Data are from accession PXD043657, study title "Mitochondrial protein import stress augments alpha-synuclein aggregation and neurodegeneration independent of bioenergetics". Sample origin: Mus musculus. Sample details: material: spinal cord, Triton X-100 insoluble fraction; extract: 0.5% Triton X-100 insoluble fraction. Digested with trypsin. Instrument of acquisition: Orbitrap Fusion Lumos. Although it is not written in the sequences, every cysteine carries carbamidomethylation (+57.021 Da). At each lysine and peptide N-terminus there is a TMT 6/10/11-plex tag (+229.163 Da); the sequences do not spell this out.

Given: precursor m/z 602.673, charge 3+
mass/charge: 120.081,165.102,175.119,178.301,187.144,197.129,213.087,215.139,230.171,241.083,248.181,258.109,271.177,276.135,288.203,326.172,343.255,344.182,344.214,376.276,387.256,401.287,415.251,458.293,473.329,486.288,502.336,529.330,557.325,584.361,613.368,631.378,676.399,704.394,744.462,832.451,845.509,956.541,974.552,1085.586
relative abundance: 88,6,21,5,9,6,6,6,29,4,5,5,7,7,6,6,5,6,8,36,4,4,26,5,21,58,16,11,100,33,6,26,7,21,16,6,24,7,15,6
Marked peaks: [(175.119, "y1 +R"), (288.203, "y2 +I"), (401.287, "y3 +L"), (502.336, "y4 +T"), (631.378, "y5 +E"), (744.462, "y6 +L"), (845.509, "y7 +T"), (974.552, "y8 +E"), (344.214, "b1 +N"), (415.251, "b2 +A"), (486.288, "b3 +A"), (557.325, "b4 +A"), (704.394, "b5 +F"), (832.451, "b6 +Q"), (271.177, "y2-NH3"), (613.368, "y5-H2O"), (956.541, "y8-H2O"), (1085.586, "y9-NH3"), (387.256, "a2"), (458.293, "a3"), (529.330, "a4"), (676.399, "a5"), (187.144, "int TL-CO"), (197.129, "int TL-H2O"), (215.139, "int TL"), (258.109, "int QE"), (276.135, "int FQ"), (326.172, "int ETL-H2O"), (344.182, "int ETL"), (120.081, "F immonium"), (230.171, "intact tag")]
Candidate: NAAAFQETLETLIR (99%)
Elemental formula: C77[13C]4H133N20[15N]O25 | Explained intensity: 82% | Cleavages seen: 13 of 13 | Species: Mus musculus | Measured neutral mass: 1804.997 Da